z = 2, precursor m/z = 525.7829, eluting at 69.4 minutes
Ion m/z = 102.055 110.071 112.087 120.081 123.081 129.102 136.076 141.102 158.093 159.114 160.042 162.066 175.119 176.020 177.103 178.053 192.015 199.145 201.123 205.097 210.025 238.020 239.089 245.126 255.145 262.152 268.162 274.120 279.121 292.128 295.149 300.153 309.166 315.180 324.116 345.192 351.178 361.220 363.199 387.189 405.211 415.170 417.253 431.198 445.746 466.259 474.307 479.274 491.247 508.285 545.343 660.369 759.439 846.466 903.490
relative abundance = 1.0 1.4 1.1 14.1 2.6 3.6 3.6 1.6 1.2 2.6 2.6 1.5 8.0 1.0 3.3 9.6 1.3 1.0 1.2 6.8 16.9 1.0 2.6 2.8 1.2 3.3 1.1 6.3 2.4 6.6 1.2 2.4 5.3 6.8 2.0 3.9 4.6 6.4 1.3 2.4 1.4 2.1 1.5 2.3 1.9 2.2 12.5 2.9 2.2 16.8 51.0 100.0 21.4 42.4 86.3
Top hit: FGSVDALVSR
Assignment confidence: 99%
Alternatives: -
Formula: C46H75N13O15; Calculated mass: 1049.5506 Da; Share of listed intensity explained: 75%; Source protein: riboflavin kinase (CHLRE_01g025250v5, A0A2K3E6B3); Observed mass: 1049.551 Da; Residues whose order the peaks leave open: none
Annotated peaks: Imm-R-NH3 (112.087), Imm-F (120.081), y1-NH3 (158.093), y1 (175.119), a2 (177.103), b2 (205.097), y2-NH3 (245.126), y2 (262.152), b3-H2O (274.120), b3 (292.128), y3 (361.220), y4 (474.307), y5 (545.343), y6 (660.369), y7 (759.439), y8 (846.466), y9 (903.490)

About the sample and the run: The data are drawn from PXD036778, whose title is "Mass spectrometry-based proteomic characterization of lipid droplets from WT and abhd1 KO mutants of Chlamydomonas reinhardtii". The sample comes from Chlamydomonas reinhardtii. Sample details: material: isolated lipid droplets; treatment: nitrogen starvation; genotype: abhd1-1 knockout. The protein sample was treated with trypsin for digestion. The measurements were made on Q Exactive HF.